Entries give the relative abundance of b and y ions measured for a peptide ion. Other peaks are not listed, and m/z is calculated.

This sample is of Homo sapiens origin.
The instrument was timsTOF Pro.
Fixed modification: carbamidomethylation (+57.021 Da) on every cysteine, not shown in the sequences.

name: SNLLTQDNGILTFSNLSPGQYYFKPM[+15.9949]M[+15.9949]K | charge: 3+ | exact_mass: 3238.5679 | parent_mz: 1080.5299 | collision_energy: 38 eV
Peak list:
202.082 81 b2+
315.166 81 b3+
428.250 100 b4+
488.735 47 y7++
529.298 60 b5+
538.236 50 y4+
570.267 77 y8++
634.296 24 y9++
657.357 72 b6+
666.331 66 y5+
711.333 45 y11++
754.849 49 y12++
772.384 53 b7+
811.391 27 y13++
813.400 25 y6+
868.413 23 y14++
886.427 44 b8+
943.448 29 b9+
976.463 91 y7+
985.463 24 y16++
1035.987 42 y17++
1056.532 55 b10+
1092.529 23 y18++
1139.526 51 y8+
1149.071 40 y19++
1169.616 60 b11+
1177.582 54 y20++
1234.603 24 y21++
1267.585 42 y9+
1270.664 29 b12+
1292.117 29 y22++
1324.606 46 y10+
1356.146 9 y23++
1400.203 34 b25++
1406.670 45 y24++
1417.732 39 b13+
1463.212 43 y25++
//

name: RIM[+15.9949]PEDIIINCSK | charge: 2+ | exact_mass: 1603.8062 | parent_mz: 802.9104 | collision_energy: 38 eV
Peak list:
234.145 19 y2+
270.192 36 b2+
394.175 44 y3+
417.228 40 b3+
508.218 100 y4+
514.281 24 b4+
621.302 72 y5+
643.323 84 b5+
734.387 44 y6+
758.350 83 b6+
847.471 27 y7+
871.434 49 b7+
962.498 20 y8+
984.518 27 b8+
1097.602 30 b9+
1188.593 20 y10+
1211.645 18 b10+
1335.628 29 y11+
1458.708 14 b12+
//

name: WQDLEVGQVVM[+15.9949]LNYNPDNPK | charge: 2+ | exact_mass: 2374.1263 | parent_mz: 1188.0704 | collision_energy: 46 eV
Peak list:
244.166 31 y2+
315.145 18 b2+
358.208 16 y3+
430.172 21 b3+
473.235 31 y4+
543.256 76 b4+
570.288 72 y5+
672.299 36 b5+
684.331 35 y6+
771.367 100 b6+
828.389 39 b7+
847.394 65 y7+
956.447 29 b8+
961.437 53 y8+
1055.516 19 b9+
1221.557 9 y10+
1320.625 21 y11+
1419.694 21 y12+
1604.774 18 y14+
//

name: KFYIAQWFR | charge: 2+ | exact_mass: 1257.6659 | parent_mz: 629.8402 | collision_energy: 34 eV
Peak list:
276.171 21 b2+
322.187 20 y2+
439.234 39 b3+
508.267 20 y3+
552.318 17 b4+
623.355 22 b5+
636.325 35 y4+
707.362 100 y5+
751.414 10 b6+
820.446 28 y6+
937.493 15 b7+
983.510 57 y7+
1130.578 27 y8+
//

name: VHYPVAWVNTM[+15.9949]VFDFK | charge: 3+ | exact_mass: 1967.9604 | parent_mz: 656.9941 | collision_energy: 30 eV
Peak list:
400.198 70 b3+
409.208 47 y3+
509.239 44 y8++
556.277 23 y4+
596.319 59 b5+
655.345 32 y5+
667.356 100 b6+
802.380 47 y6+
853.436 65 b7+
866.924 31 y14++
903.428 36 y7+
1017.471 61 y8+
//

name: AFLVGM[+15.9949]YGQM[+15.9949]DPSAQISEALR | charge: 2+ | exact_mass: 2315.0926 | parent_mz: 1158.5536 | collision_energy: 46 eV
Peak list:
288.203 43 y2+
332.197 38 b3+
359.240 68 y3+
431.265 12 b4+
488.283 75 y4+
488.287 36 b5+
575.315 100 y5+
635.322 35 b6+
688.399 27 y6+
798.385 49 b7+
816.457 45 y7+
855.407 21 b8+
887.495 48 y8+
974.527 13 y9+
983.466 42 b9+
1071.579 58 y10+
1130.501 10 b10+
1186.606 50 y11+
1461.700 9 y13+
1518.722 26 y14+
//

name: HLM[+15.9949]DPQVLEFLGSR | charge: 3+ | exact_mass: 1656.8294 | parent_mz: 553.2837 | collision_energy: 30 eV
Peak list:
398.186 70 b3+
432.257 52 y4+
513.213 65 b4+
579.325 47 y5+
708.367 72 y6+
738.324 74 b6+
821.452 76 y7+
837.392 100 b7+
920.520 49 y8+
1079.519 22 b9+
//

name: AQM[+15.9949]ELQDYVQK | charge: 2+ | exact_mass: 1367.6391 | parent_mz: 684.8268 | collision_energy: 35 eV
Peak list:
347.138 90 b3+
476.181 57 b4+
537.303 84 y4+
652.330 61 y5+
717.324 75 b6+
780.389 75 y6+
893.473 100 y7+
1022.515 47 y8+
1169.551 41 y9+
1222.541 73 b10+
//